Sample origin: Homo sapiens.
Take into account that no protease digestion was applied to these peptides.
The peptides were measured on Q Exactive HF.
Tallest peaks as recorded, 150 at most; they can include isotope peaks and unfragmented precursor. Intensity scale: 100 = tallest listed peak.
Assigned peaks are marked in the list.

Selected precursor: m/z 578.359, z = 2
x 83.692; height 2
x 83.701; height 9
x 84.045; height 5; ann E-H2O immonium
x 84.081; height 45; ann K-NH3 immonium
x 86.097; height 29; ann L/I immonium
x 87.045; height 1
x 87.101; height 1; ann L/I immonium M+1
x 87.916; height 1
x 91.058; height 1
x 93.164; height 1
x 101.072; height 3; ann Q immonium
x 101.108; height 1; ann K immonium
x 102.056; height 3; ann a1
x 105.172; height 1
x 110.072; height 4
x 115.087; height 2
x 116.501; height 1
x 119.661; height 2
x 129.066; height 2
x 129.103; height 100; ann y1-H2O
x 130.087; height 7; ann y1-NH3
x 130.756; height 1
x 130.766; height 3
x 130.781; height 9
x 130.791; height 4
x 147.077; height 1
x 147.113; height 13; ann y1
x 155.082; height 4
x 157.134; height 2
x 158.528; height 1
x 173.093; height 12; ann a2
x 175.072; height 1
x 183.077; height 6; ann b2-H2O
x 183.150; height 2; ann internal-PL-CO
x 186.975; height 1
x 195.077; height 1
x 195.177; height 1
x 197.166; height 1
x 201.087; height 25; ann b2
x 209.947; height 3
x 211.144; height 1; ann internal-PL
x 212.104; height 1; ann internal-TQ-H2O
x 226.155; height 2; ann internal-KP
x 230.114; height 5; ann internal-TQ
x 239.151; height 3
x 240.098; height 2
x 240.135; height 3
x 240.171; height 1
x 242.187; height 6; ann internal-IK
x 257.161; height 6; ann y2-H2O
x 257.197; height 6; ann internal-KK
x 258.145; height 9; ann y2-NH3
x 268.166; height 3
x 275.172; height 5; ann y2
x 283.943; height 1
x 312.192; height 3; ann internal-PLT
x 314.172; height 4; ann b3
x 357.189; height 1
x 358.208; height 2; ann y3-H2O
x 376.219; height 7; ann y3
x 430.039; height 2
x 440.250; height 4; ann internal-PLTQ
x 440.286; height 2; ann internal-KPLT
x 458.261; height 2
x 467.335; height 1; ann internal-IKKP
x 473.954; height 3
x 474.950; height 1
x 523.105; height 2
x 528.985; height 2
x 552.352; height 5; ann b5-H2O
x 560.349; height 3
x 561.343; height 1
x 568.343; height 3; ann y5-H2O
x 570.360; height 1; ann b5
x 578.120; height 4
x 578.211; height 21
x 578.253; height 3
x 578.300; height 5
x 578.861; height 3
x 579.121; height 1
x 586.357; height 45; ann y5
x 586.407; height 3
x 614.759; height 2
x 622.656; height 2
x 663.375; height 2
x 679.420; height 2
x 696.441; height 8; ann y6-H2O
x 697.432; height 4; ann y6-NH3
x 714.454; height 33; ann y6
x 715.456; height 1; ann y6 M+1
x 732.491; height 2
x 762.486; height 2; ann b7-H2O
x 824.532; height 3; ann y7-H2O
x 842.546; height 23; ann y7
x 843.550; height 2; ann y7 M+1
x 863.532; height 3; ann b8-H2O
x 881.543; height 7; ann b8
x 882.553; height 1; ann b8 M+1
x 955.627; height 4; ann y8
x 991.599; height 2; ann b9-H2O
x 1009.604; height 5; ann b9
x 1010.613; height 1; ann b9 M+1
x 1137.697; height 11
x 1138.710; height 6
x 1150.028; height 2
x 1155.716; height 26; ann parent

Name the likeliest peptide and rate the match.
#1 EAIKKPLTQK | 99%

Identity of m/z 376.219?
m/z 376.219 is identified as y3, representing the last 3 residues (TQK), charge 1+.

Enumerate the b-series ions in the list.
b2, b3, b5, b8 and b9.